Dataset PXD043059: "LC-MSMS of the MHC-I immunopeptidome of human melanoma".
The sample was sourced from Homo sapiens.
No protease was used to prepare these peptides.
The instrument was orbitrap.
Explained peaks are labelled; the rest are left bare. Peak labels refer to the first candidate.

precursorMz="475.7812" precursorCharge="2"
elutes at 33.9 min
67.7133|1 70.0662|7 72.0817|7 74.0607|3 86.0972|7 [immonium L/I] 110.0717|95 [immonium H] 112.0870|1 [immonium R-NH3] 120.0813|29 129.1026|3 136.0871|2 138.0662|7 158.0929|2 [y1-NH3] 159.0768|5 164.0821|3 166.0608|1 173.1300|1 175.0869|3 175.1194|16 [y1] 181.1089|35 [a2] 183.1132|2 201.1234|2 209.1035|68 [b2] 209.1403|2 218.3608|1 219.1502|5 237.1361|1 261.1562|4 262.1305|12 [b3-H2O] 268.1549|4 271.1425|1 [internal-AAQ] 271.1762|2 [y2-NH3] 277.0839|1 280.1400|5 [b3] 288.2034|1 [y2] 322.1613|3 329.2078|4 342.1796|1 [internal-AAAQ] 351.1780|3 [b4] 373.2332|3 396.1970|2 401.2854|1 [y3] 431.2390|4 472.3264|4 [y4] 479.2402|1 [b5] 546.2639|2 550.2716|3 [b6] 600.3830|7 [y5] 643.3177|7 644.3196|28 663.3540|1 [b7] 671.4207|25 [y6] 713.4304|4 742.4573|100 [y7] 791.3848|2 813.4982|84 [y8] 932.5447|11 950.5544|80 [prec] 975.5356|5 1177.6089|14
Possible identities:
1) HAAAQALLR (confidence 0.99)
Modifications: none; Chemical formula: C41H71N15O11; Calculated monoisotopic mass: 949.5457 Da; Error: +2.2 ppm; Matched intensity: 75%; Backbone bonds with an ion: 8 of 8; Precursor neutral mass: 949.548 Da; Order not fixed by the main ion series: none